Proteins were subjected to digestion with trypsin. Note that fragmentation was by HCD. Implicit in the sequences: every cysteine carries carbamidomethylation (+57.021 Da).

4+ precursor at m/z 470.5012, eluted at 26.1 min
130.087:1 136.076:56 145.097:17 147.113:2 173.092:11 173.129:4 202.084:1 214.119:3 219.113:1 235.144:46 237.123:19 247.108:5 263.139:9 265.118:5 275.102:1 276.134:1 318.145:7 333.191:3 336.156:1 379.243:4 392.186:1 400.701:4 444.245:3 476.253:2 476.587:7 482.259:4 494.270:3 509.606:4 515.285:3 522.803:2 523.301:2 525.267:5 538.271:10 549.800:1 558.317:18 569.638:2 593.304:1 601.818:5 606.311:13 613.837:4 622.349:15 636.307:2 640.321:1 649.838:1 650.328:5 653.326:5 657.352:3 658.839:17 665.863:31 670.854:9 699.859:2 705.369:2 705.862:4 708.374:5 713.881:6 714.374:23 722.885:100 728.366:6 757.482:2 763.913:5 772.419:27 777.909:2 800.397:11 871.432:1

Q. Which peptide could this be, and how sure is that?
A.
- ATYVNSQATGERRLANK (very high)

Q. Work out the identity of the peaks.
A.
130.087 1 y1-NH3+
136.076 56 immonium Y
145.097 17 a2+
147.113 2 y1+
173.092 11 b2+
173.129 4 unassigned
202.084 1 int NS
214.119 3 int VN
219.113 1 unassigned
235.144 46 int YV-CO
237.123 19 int TY-CO
247.108 5 int TY-H2O
263.139 9 int YV
265.118 5 int TY
275.102 1 unassigned
276.134 1 unassigned
318.145 7 b3-H2O+
333.191 3 unassigned
336.156 1 b3+
379.243 4 y6++
392.186 1 unassigned
400.701 4 unassigned
444.245 3 y12+++
476.253 2 unassigned
476.587 7 unassigned
482.259 4 y13+++
494.270 3 unassigned
509.606 4 unassigned
515.285 3 y14+++
522.803 2 y9++
523.301 2 y9++ M+1
525.267 5 unassigned
538.271 10 unassigned
549.800 1 y10-NH3++
558.317 18 y10++
569.638 2 y15+++
593.304 1 unassigned
601.818 5 unassigned
606.311 13 unassigned
613.837 4 y11-NH3++
622.349 15 y11++
636.307 2 b6+
640.321 1 unassigned
649.838 1 unassigned
650.328 5 unassigned
653.326 5 unassigned
657.352 3 y12-NH3++
658.839 17 unassigned
665.863 31 y12++
670.854 9 unassigned
699.859 2 unassigned
705.369 2 unassigned
705.862 4 unassigned
708.374 5 unassigned
713.881 6 y13-H2O++
714.374 23 y13-NH3++
722.885 100 y13++
728.366 6 unassigned
757.482 2 y6+
763.913 5 y14-NH3++
772.419 27 y14++
777.909 2 unassigned
800.397 11 unassigned
871.432 1 unassigned